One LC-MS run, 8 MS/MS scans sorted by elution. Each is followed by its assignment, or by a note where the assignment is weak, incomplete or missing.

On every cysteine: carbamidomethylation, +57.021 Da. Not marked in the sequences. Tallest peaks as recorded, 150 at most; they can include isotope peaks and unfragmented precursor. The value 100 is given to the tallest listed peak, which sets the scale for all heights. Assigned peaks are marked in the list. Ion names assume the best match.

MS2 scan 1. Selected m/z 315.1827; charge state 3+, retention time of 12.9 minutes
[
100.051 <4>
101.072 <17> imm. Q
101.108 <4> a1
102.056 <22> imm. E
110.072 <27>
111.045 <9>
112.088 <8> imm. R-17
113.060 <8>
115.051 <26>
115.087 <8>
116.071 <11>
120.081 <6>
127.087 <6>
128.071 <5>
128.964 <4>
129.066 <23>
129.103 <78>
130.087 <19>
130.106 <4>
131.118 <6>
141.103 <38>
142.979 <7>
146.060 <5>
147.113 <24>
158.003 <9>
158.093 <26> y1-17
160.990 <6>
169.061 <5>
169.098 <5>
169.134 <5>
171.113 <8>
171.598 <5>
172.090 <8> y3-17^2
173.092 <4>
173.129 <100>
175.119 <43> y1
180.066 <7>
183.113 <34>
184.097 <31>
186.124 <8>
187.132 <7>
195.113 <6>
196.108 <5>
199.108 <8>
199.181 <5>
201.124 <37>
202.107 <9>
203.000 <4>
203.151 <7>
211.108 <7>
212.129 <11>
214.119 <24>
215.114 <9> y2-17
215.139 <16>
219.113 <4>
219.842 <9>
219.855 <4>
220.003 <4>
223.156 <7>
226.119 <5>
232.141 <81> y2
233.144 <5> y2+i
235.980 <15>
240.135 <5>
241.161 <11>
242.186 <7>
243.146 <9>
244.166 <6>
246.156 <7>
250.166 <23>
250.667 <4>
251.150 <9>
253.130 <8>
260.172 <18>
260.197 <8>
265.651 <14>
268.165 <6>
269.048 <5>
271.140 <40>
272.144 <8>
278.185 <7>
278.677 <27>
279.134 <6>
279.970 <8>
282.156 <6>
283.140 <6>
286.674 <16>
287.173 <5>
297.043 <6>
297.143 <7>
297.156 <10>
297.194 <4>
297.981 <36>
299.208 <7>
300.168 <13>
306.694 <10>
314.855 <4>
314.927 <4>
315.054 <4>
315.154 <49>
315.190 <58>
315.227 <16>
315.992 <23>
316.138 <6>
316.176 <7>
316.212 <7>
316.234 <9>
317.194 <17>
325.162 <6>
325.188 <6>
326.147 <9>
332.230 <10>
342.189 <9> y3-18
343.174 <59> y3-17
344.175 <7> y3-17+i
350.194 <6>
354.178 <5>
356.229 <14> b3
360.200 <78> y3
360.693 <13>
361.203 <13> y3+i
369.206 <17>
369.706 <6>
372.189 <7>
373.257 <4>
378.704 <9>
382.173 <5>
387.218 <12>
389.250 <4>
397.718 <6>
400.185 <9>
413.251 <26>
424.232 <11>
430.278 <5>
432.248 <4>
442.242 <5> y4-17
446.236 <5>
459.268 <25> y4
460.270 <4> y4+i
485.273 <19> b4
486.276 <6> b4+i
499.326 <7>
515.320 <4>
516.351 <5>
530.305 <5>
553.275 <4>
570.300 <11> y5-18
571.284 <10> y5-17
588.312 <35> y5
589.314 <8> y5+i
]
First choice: KVQEVQGR (highly likely, 90%)
Precursor error: +1.7 ppm
Backbone bonds with an ion: 5 of 7
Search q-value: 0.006
Species: Homo sapiens
Residues the ladder does not order: K1-Q3

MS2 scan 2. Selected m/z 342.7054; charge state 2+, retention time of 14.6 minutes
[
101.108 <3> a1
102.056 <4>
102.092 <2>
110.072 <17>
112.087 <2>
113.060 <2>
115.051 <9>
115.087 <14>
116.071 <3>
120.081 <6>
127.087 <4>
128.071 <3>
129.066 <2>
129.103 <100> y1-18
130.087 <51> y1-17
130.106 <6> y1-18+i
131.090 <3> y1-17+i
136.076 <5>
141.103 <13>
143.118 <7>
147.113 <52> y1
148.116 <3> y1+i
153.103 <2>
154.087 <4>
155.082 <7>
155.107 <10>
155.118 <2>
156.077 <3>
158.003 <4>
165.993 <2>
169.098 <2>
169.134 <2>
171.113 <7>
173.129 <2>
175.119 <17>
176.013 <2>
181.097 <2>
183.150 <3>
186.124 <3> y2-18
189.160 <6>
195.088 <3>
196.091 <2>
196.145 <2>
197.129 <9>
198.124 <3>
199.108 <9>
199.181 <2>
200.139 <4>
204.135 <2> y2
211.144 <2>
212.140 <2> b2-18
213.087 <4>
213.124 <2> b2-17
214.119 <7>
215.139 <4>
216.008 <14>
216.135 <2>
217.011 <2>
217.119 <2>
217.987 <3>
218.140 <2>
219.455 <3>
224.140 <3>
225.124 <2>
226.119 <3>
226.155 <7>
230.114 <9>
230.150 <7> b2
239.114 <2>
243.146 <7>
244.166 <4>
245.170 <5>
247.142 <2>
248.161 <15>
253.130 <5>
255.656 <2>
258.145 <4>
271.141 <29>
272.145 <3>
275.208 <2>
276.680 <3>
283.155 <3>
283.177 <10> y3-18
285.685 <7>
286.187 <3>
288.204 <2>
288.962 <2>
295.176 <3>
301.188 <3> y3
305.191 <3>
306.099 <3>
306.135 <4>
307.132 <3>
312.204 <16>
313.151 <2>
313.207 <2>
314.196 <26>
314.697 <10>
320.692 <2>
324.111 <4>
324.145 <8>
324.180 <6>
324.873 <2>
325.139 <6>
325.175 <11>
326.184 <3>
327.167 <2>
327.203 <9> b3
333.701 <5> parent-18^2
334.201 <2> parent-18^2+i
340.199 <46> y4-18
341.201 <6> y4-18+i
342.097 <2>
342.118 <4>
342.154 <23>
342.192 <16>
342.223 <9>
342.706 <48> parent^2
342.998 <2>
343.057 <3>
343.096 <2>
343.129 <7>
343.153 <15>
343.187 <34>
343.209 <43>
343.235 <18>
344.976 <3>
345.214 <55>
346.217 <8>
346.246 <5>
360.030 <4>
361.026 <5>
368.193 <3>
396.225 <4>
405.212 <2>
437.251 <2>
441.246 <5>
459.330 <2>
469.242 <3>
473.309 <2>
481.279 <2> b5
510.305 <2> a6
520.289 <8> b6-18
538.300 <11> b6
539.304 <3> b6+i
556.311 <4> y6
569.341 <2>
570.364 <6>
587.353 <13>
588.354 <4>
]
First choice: KTPGPGK (more likely than not, 75%)

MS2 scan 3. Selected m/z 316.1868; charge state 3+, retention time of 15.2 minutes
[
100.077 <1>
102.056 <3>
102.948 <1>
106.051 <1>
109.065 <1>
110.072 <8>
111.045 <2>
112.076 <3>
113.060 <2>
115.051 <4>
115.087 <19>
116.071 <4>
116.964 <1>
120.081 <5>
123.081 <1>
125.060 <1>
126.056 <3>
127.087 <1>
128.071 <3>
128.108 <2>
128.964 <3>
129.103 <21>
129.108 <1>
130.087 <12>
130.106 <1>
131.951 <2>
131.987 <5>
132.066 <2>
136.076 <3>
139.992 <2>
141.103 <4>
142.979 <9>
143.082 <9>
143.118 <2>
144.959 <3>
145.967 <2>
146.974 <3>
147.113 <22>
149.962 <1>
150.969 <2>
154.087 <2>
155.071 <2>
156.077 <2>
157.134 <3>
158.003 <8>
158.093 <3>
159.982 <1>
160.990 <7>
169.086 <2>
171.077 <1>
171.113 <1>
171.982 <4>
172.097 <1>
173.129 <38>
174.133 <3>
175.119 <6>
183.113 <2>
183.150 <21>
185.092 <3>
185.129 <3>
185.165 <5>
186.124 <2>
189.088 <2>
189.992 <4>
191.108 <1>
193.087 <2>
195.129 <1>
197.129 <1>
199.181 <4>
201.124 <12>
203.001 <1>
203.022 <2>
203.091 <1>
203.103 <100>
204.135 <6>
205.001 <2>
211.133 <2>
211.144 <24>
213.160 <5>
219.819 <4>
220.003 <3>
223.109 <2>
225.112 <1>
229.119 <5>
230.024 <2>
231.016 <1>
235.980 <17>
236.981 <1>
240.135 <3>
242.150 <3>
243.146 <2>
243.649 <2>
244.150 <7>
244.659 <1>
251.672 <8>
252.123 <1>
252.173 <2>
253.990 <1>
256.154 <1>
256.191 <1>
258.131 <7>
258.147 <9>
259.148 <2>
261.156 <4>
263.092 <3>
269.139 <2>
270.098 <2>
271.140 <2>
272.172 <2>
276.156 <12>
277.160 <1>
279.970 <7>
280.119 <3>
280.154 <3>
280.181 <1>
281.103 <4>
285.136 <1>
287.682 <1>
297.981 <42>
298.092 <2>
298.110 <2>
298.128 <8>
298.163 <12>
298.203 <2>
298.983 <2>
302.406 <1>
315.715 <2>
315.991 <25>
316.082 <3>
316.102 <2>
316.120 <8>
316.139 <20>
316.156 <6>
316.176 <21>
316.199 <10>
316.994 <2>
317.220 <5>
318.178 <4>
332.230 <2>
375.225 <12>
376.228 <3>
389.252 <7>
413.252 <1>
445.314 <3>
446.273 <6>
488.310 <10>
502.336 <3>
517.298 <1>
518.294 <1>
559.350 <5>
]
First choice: unknown

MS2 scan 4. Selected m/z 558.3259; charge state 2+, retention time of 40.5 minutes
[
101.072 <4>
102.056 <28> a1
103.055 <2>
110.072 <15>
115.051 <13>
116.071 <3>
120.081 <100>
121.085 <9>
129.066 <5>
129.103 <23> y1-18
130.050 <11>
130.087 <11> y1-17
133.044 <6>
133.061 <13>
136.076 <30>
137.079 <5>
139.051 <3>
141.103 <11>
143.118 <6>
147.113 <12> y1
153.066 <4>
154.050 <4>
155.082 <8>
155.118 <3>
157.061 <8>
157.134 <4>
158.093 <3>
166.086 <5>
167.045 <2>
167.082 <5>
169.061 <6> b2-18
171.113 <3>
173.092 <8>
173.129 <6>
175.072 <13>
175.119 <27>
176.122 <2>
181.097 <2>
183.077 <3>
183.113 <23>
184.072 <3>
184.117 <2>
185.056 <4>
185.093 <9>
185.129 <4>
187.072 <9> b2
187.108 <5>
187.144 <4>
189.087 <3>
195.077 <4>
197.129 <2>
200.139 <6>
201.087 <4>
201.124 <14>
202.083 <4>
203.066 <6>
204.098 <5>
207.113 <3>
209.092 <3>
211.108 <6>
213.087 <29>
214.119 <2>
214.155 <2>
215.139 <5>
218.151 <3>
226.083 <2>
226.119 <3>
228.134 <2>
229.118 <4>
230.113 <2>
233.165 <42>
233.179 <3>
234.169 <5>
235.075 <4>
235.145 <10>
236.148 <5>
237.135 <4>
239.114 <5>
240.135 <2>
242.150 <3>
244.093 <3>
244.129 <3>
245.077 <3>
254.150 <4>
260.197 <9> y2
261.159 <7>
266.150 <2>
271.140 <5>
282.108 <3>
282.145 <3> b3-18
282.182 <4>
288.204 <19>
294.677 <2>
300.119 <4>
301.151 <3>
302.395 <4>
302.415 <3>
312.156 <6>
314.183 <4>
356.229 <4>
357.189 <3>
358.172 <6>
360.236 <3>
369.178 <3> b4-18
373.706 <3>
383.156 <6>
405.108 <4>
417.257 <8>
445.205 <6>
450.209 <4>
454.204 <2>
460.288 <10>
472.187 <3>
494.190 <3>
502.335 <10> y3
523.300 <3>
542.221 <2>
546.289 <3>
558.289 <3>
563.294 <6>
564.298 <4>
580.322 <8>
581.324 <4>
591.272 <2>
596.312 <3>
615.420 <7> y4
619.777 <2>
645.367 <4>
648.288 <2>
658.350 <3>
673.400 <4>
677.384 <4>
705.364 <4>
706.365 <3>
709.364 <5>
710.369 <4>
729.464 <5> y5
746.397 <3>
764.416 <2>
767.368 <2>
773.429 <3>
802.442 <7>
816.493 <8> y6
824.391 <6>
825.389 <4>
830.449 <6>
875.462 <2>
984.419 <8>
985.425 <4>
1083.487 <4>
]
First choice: EGLSNIK(gg)LK (highly likely, 90%)
Precursor error: +2.4 ppm
Backbone bonds with an ion: 7 of 8
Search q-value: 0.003
Species: Homo sapiens
Residues the ladder does not order: E1-G2

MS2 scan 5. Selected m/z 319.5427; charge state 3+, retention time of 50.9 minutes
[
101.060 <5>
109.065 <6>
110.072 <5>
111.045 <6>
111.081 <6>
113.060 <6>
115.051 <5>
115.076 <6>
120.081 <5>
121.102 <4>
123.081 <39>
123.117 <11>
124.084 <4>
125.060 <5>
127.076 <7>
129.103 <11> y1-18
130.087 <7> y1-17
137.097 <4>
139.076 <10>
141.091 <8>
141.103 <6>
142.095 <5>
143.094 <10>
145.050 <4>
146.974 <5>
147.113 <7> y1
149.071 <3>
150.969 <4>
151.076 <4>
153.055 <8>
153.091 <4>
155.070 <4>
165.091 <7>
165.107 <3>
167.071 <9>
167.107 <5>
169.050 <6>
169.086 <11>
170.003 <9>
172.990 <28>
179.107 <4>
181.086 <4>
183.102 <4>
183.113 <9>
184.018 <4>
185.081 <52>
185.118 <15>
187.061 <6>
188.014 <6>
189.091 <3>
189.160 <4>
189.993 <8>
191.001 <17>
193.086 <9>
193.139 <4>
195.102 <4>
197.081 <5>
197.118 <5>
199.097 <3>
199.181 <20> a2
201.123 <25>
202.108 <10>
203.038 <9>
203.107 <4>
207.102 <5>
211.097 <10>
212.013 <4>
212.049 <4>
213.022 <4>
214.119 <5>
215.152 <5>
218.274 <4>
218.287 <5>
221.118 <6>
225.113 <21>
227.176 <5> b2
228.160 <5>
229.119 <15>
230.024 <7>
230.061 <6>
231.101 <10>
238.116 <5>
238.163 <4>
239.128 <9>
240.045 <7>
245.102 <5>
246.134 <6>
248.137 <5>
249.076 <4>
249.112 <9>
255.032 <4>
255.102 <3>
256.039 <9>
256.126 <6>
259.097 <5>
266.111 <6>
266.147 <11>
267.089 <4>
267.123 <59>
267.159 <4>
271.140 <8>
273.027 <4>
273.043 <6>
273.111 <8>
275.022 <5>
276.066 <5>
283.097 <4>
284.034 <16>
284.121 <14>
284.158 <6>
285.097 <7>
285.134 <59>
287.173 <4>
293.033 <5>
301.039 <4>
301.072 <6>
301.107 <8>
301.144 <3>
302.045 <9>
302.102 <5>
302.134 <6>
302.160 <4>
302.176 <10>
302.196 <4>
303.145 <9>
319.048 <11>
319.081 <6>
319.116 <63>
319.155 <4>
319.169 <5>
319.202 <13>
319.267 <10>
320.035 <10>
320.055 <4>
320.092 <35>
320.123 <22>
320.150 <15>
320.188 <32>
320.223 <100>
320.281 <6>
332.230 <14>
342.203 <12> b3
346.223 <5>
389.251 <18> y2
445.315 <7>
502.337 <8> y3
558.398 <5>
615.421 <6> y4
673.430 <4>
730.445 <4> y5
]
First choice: ILDLIK(gg)K (about even, 45%); else LIDLLK(gg)K (less likely, 15%)

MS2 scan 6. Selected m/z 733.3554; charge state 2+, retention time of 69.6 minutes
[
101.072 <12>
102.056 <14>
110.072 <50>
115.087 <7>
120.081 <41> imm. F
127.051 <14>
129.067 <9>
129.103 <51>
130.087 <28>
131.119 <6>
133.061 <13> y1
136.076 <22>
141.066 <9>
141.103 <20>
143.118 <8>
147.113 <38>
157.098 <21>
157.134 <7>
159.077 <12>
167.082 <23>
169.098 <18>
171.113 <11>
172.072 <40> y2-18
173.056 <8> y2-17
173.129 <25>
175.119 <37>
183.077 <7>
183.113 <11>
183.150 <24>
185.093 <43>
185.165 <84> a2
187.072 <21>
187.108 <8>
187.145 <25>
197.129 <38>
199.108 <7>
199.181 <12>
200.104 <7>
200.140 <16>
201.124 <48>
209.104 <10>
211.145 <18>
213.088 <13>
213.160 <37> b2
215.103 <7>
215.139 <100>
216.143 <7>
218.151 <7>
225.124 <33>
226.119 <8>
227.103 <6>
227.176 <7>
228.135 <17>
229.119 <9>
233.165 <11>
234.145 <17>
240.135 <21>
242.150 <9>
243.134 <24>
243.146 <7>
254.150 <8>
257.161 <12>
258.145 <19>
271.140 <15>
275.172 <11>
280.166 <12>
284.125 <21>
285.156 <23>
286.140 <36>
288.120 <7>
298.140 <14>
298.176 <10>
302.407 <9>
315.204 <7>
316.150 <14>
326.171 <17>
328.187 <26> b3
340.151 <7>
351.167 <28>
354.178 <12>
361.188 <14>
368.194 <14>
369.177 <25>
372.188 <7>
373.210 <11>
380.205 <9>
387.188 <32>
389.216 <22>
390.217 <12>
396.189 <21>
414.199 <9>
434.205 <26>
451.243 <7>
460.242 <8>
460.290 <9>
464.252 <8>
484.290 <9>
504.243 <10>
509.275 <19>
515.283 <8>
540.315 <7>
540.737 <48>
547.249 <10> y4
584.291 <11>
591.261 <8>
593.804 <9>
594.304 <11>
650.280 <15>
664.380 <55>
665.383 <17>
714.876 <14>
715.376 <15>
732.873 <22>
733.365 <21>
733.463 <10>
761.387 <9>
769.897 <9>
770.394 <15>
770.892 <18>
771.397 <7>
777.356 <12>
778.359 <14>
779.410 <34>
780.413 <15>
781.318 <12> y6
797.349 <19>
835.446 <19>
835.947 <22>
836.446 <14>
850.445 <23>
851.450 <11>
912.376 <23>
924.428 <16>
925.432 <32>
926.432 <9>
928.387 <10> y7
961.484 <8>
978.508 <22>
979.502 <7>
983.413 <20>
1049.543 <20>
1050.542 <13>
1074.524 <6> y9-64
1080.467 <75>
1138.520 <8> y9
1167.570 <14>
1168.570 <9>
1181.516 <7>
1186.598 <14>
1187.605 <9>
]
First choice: LVDPLFSM(ox)K(gg)DGN (more likely than not, 70%)

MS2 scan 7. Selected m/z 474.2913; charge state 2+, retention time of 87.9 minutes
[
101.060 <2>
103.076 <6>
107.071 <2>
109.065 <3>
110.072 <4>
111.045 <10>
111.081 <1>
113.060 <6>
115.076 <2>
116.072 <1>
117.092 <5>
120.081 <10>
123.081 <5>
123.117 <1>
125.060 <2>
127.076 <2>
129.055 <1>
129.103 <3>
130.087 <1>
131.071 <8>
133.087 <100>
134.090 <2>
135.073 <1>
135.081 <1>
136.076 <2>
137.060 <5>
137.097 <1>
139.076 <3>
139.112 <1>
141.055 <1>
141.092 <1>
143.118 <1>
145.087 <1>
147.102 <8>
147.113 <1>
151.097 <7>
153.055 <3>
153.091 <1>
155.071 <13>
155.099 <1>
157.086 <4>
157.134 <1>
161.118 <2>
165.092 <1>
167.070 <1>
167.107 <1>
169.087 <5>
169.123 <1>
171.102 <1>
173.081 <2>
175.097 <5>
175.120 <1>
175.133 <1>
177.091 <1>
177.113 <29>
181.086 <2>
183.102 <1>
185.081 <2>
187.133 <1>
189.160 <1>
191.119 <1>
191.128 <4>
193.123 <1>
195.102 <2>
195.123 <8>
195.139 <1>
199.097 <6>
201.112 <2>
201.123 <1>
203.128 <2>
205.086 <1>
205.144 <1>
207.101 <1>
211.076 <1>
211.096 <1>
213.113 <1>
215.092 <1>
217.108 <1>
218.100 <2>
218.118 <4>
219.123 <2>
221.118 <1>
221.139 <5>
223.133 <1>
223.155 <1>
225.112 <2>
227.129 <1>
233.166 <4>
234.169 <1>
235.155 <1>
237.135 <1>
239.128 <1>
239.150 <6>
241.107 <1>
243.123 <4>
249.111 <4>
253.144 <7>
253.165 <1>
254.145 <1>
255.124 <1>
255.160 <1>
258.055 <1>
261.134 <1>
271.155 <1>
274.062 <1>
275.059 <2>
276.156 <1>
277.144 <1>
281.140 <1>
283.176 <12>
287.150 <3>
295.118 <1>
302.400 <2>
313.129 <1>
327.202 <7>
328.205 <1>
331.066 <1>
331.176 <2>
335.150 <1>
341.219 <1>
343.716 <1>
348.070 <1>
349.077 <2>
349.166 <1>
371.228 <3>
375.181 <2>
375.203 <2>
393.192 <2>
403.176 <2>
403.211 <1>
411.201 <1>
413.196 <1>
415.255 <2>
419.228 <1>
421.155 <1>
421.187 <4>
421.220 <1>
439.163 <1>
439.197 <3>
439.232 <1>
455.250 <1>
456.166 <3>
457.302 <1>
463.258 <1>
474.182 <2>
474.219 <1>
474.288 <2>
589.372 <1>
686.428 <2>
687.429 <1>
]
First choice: unidentified

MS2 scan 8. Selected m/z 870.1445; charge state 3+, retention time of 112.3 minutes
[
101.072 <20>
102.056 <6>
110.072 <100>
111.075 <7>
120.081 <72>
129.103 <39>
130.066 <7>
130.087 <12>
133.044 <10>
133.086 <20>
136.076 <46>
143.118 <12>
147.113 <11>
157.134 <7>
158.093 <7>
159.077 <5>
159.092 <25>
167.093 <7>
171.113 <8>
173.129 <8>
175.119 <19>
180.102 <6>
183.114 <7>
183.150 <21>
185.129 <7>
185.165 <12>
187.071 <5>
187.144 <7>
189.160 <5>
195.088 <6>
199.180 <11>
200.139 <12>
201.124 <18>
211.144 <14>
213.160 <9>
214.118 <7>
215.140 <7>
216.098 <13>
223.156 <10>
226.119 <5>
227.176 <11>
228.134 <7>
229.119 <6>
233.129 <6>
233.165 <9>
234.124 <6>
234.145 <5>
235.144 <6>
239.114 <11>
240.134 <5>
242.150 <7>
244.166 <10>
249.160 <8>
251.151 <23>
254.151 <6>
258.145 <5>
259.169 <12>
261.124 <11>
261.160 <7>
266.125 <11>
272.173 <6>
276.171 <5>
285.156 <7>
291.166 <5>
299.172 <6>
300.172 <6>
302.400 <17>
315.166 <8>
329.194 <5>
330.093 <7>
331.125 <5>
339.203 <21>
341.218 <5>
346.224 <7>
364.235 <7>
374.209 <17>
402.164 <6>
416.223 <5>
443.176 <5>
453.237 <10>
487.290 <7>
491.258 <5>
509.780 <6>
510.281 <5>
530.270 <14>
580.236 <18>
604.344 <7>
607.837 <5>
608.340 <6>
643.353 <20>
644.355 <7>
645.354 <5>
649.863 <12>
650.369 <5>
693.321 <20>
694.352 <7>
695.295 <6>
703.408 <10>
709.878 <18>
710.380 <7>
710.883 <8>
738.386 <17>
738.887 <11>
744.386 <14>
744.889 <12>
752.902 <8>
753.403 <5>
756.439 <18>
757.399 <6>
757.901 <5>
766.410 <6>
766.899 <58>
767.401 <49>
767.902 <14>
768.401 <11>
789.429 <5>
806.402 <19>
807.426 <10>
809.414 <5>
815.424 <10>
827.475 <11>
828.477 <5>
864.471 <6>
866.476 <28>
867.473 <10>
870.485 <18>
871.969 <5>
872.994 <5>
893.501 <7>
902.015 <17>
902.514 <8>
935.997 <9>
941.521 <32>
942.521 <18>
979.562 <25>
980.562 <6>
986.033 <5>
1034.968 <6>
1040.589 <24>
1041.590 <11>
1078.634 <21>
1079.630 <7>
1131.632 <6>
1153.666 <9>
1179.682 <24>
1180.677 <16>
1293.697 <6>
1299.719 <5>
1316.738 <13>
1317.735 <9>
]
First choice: no confident match
A peptide near this m/z would explain some peaks: ESNIHLIPYIIHTVLYVLNTTR, 3+, precursor 870.49. Ions: y1 175.119, b3 331.125, y4 491.258, y5 604.344, b6 694.352, y6 703.408, y7 866.476, y8 979.562, y11 1316.738

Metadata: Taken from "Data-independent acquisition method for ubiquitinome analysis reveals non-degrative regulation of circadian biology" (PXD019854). The sample originates from Homo sapiens. Experimental condition: strain: U2OS; material: cells; treatment: MG132 (proteasome inhibitor); dose: 10 µM; time: 4 h; medium: DMEM with 10% fetal bovine serum; extract: diGly (K-ε-GG) antibody enrichment; fraction: pool P1. Proteolysis: trypsin. How were the spectra acquired? On Q Exactive, using HCD.